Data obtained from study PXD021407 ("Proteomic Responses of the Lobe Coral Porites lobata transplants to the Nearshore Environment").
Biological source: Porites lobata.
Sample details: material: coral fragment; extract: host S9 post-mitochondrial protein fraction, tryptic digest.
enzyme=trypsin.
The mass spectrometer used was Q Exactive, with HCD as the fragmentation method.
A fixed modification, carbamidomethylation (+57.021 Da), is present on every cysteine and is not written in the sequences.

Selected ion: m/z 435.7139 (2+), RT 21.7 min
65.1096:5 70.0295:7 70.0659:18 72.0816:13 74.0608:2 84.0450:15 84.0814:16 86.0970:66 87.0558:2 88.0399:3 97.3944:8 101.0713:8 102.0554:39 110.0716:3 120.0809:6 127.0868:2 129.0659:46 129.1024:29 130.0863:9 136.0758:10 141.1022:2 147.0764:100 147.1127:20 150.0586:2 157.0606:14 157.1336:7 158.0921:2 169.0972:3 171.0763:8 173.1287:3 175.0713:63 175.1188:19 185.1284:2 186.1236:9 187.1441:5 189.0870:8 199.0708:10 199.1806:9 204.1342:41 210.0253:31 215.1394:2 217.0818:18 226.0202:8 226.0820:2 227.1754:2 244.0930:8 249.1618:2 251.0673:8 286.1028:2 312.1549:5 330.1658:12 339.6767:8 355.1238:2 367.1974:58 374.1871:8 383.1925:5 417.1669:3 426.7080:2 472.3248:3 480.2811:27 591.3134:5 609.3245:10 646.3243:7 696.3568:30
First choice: SSSEIYGK
Confidence: 99%
PTMs: none
Formula: C37H59N9O15
Observed mass: 869.413 Da
Residues the ladder does not order: none
Labelled peaks:
- 84.0450: immonium E-H2O
- 84.0814: immonium K-NH3
- 86.0970: immonium L/I
- 102.0554: immonium E
- 129.1024: y(1)-H2O
- 130.0863: y(1)-NH3
- 136.0758: immonium Y
- 147.0764: a(2)
- 147.1127: y(1)
- 157.0606: b(2)-H2O
- 175.0713: b(2)
- 186.1236: y(2)-H2O
- 189.0870: internal SE-CO
- 199.0708: internal SE-H2O
- 204.1342: y(2)
- 217.0818: internal SE
- 244.0930: b(3)-H2O
- 312.1549: internal SEI-H2O
- 330.1658: internal SEI
- 339.6767: y(6)-H2O 2+
- 367.1974: y(3)
- 383.1925: y(7)-H2O 2+
- 426.7080: precursor-H2O 2+
- 480.2811: y(4)
- 591.3134: y(5)-H2O
- 609.3245: y(5)
- 696.3568: y(6)